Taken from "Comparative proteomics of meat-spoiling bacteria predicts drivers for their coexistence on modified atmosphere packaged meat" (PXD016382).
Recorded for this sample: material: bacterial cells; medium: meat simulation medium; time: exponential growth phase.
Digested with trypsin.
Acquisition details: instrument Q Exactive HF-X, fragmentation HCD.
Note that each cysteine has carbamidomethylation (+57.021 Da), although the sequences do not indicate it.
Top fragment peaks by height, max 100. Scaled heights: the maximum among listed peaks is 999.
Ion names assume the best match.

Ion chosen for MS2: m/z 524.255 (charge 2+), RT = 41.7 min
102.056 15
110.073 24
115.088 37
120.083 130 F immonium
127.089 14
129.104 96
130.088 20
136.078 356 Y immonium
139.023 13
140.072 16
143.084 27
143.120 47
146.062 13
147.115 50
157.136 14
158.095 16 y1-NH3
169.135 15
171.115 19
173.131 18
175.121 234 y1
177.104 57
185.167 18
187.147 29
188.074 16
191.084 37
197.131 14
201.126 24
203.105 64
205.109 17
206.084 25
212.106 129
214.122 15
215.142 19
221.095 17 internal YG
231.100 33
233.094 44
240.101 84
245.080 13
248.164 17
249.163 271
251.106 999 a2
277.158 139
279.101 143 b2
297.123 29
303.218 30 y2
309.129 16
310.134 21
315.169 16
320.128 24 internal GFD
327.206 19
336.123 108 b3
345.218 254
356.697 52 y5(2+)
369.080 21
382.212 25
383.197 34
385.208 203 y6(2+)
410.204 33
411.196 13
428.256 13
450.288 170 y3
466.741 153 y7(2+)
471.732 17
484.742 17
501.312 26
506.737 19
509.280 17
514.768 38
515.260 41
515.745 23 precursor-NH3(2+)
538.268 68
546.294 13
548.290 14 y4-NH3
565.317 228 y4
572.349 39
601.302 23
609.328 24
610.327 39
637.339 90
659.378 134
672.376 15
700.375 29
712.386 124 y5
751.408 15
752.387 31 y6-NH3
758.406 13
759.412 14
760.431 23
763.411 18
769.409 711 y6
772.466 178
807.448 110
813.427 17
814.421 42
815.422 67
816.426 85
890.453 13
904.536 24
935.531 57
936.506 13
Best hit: DYGFDFKR
Match probability: 0.99
Competing matches: none in contention
Modifications: none
Molecular formula: C49H66N12O14
Matched intensity: 53%
Backbone bonds with an ion: 7 of 7
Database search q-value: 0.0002
Neutral mass: 1046.495 Da
Order not fixed by the main ion series: none
Likely co-fragmented peptide: RVEESVLTINGVEK [z=3] - y1 = 147.115; y5 = 546.294; b5 = 601.302; y6 = 659.378; b6 = 700.375; y7 = 760.431